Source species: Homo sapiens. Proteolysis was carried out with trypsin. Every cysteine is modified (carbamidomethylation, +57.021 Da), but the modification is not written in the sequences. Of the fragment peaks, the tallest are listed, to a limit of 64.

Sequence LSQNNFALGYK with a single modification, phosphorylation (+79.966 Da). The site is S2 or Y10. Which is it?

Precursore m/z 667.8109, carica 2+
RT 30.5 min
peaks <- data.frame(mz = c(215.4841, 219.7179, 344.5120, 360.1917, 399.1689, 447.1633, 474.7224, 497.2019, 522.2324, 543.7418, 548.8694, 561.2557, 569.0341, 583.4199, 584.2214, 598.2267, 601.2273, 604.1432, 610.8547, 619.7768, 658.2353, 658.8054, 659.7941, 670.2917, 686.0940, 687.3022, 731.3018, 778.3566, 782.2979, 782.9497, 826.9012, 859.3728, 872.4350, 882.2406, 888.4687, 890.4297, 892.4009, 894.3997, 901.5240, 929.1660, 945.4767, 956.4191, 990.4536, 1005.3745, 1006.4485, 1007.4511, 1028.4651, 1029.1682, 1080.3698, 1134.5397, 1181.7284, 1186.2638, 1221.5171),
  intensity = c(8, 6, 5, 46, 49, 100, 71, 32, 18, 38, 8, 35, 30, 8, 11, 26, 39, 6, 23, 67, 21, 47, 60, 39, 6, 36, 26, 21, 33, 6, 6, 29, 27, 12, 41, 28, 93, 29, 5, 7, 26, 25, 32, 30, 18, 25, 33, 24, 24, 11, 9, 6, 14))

y3 at 447.1633, b8 at 888.4687 and y7 at 892.4009: consistent with Y10, not with S2. With the modification at Y10, the peptide reads LSQNNFALGY[Phospho]K.

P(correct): 99%
Explained peaks:
447.16 y3
658.81 p-H2O++
687.30 b6-NH3
778.36 y6
888.47 b8
892.40 y7
945.48 b9
1006.45 y8
1221.52 y10